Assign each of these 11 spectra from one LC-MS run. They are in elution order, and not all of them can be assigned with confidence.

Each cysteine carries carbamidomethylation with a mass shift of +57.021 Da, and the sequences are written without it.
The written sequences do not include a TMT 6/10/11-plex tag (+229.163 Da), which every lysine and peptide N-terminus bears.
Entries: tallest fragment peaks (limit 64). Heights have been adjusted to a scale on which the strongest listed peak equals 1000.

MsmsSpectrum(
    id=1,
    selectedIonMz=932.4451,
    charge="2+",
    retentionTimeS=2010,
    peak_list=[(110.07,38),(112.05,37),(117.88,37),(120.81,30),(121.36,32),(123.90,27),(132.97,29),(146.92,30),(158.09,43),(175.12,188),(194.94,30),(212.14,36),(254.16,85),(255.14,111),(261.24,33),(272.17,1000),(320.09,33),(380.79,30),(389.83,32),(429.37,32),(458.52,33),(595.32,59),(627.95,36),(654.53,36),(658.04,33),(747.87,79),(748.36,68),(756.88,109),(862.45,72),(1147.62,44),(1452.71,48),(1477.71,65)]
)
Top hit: SRS(+79.97)PNRFDAHDPR - 60% / S(+79.97)RSPNRFDAHDPR - 25%
The site of the modification is ambiguous.
Peaks accounted for (best match):
mz,ion
175.12,y1+
272.17,y2+
1477.71,b10+
158.09,y1-NH3+
254.16,y2-H2O+
255.14,y2-NH3+
747.87,b11-H3PO4++
110.07,imm. H

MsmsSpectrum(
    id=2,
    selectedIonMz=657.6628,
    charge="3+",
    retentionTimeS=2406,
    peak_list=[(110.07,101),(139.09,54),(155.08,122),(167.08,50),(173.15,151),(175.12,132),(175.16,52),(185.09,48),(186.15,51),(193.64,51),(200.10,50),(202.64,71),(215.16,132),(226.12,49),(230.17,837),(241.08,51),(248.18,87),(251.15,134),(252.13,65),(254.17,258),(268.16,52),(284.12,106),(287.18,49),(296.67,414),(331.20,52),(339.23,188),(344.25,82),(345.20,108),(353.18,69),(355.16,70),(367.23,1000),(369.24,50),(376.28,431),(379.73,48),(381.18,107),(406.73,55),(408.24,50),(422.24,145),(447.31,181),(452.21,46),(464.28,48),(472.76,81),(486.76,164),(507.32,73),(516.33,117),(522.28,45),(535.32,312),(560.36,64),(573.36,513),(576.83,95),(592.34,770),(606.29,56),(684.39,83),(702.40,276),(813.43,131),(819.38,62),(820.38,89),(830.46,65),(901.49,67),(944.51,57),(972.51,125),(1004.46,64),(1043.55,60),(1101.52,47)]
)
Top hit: HPAGPPGEAQEGS(+79.97)AK - 99%
Peaks accounted for:
mz,ion
376.28,y1+
447.31,y2+
367.23,b1+
464.28,b2+
535.32,b3+
268.16,b3++
592.34,b4+
296.67,b4++
345.20,b5++
422.24,b7++
972.51,b8+
486.76,b8++
1043.55,b9+
522.28,b9++
516.33,y3-H3PO4+
573.36,y4-H3PO4+
287.18,y4-H3PO4++
702.40,y5-H3PO4+
830.46,y6-H3PO4+
901.49,y7-H3PO4+
339.23,a1+
507.32,a3+
944.51,a8+
155.08,internal GP
200.10,internal AQ
226.12,internal PAG
252.13,internal GPP
284.12,internal PGE
355.16,internal PGEA
381.18,internal PPGE
452.21,internal PPGEA
110.07,imm. H
230.17,whole tag

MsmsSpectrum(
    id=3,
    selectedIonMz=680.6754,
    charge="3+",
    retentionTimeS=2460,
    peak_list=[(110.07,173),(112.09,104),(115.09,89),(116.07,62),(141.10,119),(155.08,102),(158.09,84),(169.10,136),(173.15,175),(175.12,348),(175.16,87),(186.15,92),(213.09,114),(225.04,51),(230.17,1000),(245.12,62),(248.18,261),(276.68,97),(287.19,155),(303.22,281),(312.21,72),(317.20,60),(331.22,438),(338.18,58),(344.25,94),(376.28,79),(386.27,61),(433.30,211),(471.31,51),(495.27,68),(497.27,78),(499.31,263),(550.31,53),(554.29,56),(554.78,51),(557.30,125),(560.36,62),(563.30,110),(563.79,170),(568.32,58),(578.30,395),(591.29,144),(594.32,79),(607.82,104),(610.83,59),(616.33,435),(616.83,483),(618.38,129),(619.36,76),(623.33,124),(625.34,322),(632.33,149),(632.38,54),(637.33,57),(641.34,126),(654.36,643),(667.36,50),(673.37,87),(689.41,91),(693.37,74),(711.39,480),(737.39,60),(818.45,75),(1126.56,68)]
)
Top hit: TPAPDPGSPRT(+79.97)PPPTSR - 55% / TPAPDPGS(+79.97)PRTPPPTSR - 35%
The site of the modification is ambiguous.
Peaks accounted for (best match):
mz,ion
175.12,y1+
557.30,y5+
654.36,y6+
331.22,b1+
499.31,b3+
711.39,b5+
158.09,y1-NH3+
245.12,y2-NH3+
637.33,y6-NH3+
737.39,y7-H3PO4+
616.33,y12-H3PO4++
693.37,b5-H2O+
594.32,b10-H2O++
303.22,a1+
471.31,a3+
495.27,internal PGSPR
112.09,imm. R-NH3
230.17,whole tag
616.83,y12-H3PO4++ 13C

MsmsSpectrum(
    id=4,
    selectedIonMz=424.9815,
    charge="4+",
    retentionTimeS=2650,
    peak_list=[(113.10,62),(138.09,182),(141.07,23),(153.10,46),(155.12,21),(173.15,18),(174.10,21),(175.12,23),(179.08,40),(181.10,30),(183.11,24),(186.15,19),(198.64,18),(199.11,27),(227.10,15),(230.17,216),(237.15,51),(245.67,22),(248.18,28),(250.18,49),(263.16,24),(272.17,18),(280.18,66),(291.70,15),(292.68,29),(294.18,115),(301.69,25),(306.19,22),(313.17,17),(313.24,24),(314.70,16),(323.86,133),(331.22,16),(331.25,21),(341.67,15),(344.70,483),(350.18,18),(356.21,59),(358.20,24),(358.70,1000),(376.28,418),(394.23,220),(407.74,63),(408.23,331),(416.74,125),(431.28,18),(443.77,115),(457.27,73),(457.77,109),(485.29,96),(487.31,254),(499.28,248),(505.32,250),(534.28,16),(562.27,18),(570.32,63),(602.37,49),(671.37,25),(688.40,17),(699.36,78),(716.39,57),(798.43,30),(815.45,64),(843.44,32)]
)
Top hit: SRNEVVT(+79.97)PEK - 99%
Peaks accounted for:
mz,ion
376.28,y1+
505.32,y2+
602.37,y3+
301.69,y3++
237.15,b2++
294.18,b3++
716.39,b4+
358.70,b4++
815.45,b5+
408.23,b5++
457.77,b6++
487.31,y2-H2O+
292.68,y3-H2O++
570.32,b3-NH3+
699.36,b4-NH3+
350.18,b4-NH3++
798.43,b5-NH3+
499.28,b7-H3PO4++
688.40,a4+
199.11,internal PE-CO
227.10,internal PE
230.17,whole tag

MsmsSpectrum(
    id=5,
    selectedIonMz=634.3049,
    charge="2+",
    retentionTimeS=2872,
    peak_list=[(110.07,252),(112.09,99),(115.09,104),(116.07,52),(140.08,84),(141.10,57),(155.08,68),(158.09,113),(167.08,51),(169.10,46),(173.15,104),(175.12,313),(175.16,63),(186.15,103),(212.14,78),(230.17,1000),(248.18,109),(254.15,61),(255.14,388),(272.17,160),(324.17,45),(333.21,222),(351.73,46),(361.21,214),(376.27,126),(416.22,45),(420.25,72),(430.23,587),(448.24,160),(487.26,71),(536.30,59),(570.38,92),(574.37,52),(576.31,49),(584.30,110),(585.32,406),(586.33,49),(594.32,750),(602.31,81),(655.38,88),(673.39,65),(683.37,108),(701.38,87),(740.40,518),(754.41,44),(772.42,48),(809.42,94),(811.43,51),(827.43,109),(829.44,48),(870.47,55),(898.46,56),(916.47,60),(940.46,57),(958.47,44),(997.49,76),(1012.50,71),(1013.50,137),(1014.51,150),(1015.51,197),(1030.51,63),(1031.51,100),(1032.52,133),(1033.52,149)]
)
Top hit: MS(+79.97)PGVAGSPR - 99%
Peaks accounted for:
mz,ion
175.12,y1+
272.17,y2+
416.22,y4+
487.26,y5+
586.33,y6+
740.40,y8+
361.21,b1+
158.09,y1-NH3+
255.14,y2-NH3+
809.42,y9-H3PO4+
430.23,b2-H3PO4+
584.30,b4-H3PO4+
683.37,b5-H3PO4+
754.41,b6-H3PO4+
811.43,b7-H3PO4+
898.46,b8-H3PO4+
333.21,a1+
585.32,prec-H3PO4++
254.15,internal PGV
112.09,imm. R-NH3
230.17,whole tag

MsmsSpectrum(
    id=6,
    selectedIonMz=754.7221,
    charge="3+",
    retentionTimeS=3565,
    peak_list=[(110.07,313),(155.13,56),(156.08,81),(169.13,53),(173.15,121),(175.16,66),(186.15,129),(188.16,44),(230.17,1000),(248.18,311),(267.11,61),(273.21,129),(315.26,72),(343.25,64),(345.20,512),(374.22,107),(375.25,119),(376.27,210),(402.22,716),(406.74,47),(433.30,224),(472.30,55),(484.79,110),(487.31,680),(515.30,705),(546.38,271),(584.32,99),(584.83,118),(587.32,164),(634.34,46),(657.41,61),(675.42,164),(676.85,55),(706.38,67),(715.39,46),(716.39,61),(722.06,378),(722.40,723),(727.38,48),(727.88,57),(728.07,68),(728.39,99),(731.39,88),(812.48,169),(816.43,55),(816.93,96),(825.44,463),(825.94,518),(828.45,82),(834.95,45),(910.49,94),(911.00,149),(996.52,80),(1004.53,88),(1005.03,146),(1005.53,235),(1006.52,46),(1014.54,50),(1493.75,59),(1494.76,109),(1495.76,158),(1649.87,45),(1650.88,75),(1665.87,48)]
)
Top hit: DGIPVS(+79.97)SEAERHELGK - 55% / DGIPVSS(+79.97)EAERHELGK - 45%
The site of the modification is ambiguous.
Peaks accounted for (best match):
mz,ion
376.27,y1+
433.30,y2+
546.38,y3+
675.42,y4+
812.48,y5+
406.74,y5++
484.79,y6++
584.83,y8++
345.20,b1+
402.22,b2+
515.30,b3+
657.41,y4-H2O+
727.38,y11-H3PO4++
1649.87,y13-H3PO4+
825.44,y13-H3PO4++
910.49,y15-H3PO4++
996.52,b8-H3PO4+
676.85,b11-H3PO4++
374.22,a2+
487.31,a3+
722.06,prec-H3PO4+++
267.11,internal HE
110.07,imm. H
230.17,whole tag
722.40,prec-H3PO4+++ 13C
727.88,y11-H3PO4++ 13C
728.39,y11-H3PO4++ 13C2
825.94,y13-H3PO4++ 13C
911.00,y15-H3PO4++ 13C
1650.88,y13-H3PO4+ 13C

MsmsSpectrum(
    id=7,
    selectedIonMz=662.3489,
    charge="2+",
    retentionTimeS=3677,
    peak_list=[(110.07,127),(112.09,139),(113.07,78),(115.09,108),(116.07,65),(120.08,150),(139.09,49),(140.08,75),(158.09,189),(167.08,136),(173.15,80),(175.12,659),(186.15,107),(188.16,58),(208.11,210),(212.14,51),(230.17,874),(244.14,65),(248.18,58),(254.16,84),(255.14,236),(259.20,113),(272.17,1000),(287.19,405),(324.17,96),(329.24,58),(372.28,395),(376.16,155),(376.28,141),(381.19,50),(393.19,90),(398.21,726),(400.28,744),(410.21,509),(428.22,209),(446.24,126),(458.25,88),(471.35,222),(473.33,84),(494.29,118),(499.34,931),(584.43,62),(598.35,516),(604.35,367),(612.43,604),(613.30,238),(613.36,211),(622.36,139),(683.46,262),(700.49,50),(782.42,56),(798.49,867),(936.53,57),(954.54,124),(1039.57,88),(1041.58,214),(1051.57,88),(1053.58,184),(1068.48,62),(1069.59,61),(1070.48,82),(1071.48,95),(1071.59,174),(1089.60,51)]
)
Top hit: GLVLADSS(+79.97)PR - 95%
Peaks accounted for:
mz,ion
175.12,y1+
272.17,y2+
287.19,b1+
400.28,b2+
499.34,b3+
612.43,b4+
683.46,b5+
798.49,b6+
158.09,y1-NH3+
254.16,y2-H2O+
255.14,y2-NH3+
428.22,y4-H3PO4+
954.54,b8-H3PO4+
259.20,a1+
372.28,a2+
471.35,a3+
584.43,a4+
613.36,prec-H3PO4++
112.09,imm. R-NH3
230.17,whole tag

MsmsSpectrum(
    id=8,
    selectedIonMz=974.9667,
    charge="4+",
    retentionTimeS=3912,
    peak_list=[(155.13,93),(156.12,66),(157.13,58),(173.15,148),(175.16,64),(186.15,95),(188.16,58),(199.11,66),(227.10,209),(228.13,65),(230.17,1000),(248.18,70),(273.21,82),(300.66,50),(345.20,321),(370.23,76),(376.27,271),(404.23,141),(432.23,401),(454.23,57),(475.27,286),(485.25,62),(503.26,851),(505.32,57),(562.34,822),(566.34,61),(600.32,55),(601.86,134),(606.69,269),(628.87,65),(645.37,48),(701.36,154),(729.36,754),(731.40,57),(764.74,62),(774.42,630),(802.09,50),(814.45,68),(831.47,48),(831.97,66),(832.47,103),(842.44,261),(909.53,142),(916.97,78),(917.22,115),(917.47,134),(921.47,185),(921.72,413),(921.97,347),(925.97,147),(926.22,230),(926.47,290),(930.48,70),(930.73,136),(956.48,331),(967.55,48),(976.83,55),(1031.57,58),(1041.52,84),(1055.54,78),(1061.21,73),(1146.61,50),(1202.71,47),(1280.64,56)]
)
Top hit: DSAPELNVS(+79.97)S(+79.97)SETEEDKEEAKPDGEK - 35% / DSAPELNVS(+79.97)SS(+79.97)ETEEDKEEAKPDGEK - 25% / DSAPELNVSS(+79.97)S(+79.97)ETEEDKEEAKPDGEK - 25%
The site of the modification is ambiguous.
Peaks accounted for (best match):
mz,ion
376.27,y1+
505.32,y2+
562.34,y3+
774.42,y5+
566.34,y6++
1202.71,y7+
601.86,y7++
909.53,y10++
606.69,y10+++
1031.57,y12++
1146.61,y14++
764.74,y14+++
345.20,b1+
432.23,b2+
503.26,b3+
600.32,b4+
729.36,b5+
842.44,b6+
956.48,b7+
485.25,b3-H2O+
404.23,a2+
475.27,a3+
701.36,a5+
814.45,a6+
199.11,internal PE-CO
227.10,internal PE
228.13,internal LN
454.23,internal PELN
230.17,whole tag

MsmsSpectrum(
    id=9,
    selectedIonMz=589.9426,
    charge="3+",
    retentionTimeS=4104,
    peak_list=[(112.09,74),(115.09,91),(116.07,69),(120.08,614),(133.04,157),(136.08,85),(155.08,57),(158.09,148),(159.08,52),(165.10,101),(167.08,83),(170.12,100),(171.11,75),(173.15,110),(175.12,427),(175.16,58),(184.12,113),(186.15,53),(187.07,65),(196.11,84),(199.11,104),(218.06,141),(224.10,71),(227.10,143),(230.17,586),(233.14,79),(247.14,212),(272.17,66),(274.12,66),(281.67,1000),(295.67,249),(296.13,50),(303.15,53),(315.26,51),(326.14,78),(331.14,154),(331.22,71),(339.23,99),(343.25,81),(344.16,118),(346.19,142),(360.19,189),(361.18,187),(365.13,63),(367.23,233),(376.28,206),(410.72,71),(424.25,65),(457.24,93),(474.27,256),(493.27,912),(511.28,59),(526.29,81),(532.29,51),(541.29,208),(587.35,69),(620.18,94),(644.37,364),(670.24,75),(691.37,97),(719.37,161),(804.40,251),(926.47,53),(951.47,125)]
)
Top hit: HGS(+79.97)PEFCGILGER - 99%
Peaks accounted for:
mz,ion
175.12,y1+
361.18,y3+
474.27,y4+
587.35,y5+
644.37,y6+
804.40,y7+
951.47,y8+
367.23,b1+
184.12,b1++
424.25,b2+
296.13,b3++
158.09,y1-NH3+
344.16,y3-NH3+
457.24,y4-NH3+
493.27,b3-H3PO4+
247.14,b3-H3PO4++
295.67,b4-H3PO4++
719.37,b5-H3PO4+
360.19,b5-H3PO4++
339.23,a1+
159.08,internal GE-CO
171.11,internal GI
187.07,internal GE
199.11,internal PE-CO
218.06,internal CG
227.10,internal PE
331.14,internal CGI
365.13,internal FCG
112.09,imm. R-NH3
120.08,imm. F
133.04,imm. C(cam)
230.17,whole tag

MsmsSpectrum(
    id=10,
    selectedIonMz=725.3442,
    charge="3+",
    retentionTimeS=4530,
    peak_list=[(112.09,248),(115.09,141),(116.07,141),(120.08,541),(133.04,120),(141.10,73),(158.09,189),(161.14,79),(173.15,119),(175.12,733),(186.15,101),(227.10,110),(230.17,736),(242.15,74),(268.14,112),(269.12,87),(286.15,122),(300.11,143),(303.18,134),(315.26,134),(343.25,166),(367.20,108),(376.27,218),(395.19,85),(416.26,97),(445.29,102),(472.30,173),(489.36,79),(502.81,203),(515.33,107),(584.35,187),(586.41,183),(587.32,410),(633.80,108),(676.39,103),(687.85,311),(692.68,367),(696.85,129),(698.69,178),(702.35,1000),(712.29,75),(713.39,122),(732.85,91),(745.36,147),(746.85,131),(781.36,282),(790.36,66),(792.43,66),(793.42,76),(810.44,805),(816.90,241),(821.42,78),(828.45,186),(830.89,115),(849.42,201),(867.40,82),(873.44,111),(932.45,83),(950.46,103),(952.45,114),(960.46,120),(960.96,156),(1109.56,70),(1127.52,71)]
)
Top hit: LEDDFTCRPES(+79.97)VLQR - 99%
Peaks accounted for:
mz,ion
175.12,y1+
303.18,y2+
416.26,y3+
515.33,y4+
343.25,b1+
472.30,b2+
587.32,b3+
702.35,b4+
849.42,b5+
950.46,b6+
633.80,b8++
746.85,b10++
158.09,y1-NH3+
286.15,y2-NH3+
584.35,y5-H3PO4+
713.39,y6-H3PO4+
810.44,y7-H3PO4+
687.85,y11-H3PO4++
745.36,y12-H3PO4++
867.40,y14-H3PO4++
932.45,b6-H2O+
781.36,b11-H3PO4++
830.89,b12-H3PO4++
315.26,a1+
821.42,a5+
692.68,prec-H3PO4+++
227.10,internal PE
242.15,internal LQ
112.09,imm. R-NH3
120.08,imm. F
133.04,imm. C(cam)
230.17,whole tag

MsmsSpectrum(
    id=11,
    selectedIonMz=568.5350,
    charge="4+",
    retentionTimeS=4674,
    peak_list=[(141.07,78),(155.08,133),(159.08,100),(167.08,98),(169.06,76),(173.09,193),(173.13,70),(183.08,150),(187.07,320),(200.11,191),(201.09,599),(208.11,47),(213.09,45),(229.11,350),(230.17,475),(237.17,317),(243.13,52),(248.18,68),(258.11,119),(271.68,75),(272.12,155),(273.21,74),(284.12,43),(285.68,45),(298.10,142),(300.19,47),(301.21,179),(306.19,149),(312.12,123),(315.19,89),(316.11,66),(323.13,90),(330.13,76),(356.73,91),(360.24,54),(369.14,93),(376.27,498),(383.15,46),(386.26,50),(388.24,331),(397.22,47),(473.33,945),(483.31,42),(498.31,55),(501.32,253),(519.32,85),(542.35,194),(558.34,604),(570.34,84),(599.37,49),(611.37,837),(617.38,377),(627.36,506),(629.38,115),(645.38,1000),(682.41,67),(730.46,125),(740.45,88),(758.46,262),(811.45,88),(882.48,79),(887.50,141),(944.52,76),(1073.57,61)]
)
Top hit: ASLGSLEGEAEAEASS(+79.97)PK - 98%
Peaks accounted for:
mz,ion
376.27,y1+
473.33,y2+
237.17,y2++
301.21,b1+
388.24,b2+
501.32,b3+
558.34,b4+
645.38,b5+
758.46,b6+
887.50,b7+
944.52,b8+
1073.57,b9+
542.35,y3-H3PO4+
271.68,y3-H3PO4++
629.38,y4-H3PO4+
315.19,y4-H3PO4++
483.31,b3-H2O+
627.36,b5-H2O+
740.45,b6-H2O+
273.21,a1+
360.24,a2+
617.38,a5+
730.46,a6+
141.07,internal AS-H2O
159.08,internal AS
169.06,internal EG-H2O
173.09,internal EA-CO
183.08,internal EA-H2O
187.07,internal EG
201.09,internal EA
243.13,internal LE
258.11,internal GEA
272.12,internal AEA
298.10,internal EGE-H2O
312.12,internal EAE-H2O
316.11,internal EGE
330.13,internal EAE
230.17,whole tag

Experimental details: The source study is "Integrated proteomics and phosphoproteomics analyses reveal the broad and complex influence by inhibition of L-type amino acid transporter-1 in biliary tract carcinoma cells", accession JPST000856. Species of origin: Homo sapiens. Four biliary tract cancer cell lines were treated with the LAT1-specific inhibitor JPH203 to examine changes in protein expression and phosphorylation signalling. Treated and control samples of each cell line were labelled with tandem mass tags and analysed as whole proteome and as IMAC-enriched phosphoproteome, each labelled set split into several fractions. Sample details: strain: HuCCT1; material: biliary tract cancer cells; extract: IMAC phosphopeptide enrichment. The digest was prepared with trypsin. Which instrument? Q Exactive.